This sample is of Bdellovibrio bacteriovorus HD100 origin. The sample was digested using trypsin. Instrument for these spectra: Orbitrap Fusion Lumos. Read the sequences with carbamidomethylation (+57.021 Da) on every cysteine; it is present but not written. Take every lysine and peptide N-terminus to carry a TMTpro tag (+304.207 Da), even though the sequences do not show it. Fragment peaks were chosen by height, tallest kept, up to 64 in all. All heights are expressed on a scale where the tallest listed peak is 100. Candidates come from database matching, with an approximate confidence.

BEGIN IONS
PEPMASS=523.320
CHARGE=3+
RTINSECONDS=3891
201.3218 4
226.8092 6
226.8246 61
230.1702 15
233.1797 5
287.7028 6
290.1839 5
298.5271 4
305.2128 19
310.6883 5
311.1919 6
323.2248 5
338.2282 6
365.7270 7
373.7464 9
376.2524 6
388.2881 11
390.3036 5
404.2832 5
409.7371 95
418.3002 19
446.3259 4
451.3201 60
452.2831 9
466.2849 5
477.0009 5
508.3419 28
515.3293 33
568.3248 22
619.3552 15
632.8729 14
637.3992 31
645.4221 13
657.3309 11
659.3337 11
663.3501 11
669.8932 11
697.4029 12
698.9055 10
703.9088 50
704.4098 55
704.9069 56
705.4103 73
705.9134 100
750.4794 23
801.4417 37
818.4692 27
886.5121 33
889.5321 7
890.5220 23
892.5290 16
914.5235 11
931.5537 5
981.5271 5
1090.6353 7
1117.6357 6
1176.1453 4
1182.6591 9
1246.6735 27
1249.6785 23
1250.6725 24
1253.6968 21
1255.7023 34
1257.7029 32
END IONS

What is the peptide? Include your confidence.
LREDLWK (confidence 98%)

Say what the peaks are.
[(409.7371, "b4(2+)"), (451.3201, "y1"), (801.4417, "b4-NH3"), (637.3992, "y2"), (818.4692, "b4"), (750.4794, "y3"), (305.2128, "tag ion"), (418.3002, "b1"), (914.5235, "b5-NH3"), (287.7028, "b2(2+)"), (1117.6357, "b6"), (390.3036, "a1"), (466.2849, "b5(2+)"), (310.6883, "y2-NH3(2+)"), (931.5537, "b5")]

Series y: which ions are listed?
y1, y2 and y3.

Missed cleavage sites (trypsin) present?
Cleavage was missed after R2, for a total of 1.

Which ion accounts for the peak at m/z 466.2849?
At m/z 466.2849 the ion is b5(2+), which denotes the first 5 residues (LREDL), charge 2+.

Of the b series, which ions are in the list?
b1, b2, b4, b5 and b6.